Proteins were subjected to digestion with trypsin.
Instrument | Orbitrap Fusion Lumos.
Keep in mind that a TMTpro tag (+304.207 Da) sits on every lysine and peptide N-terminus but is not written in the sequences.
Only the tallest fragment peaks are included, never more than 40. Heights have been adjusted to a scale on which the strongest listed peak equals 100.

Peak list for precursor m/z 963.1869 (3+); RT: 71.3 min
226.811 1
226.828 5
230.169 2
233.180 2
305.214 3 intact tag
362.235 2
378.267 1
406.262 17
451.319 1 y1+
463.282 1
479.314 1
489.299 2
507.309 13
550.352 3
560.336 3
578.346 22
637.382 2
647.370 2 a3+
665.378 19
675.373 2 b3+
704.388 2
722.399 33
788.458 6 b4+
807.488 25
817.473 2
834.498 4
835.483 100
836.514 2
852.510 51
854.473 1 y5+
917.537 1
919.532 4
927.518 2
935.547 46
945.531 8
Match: NQQLPLTVSYVGQTAEGAQM(ox)K (tentative)
Observed mass: 2886.539 Da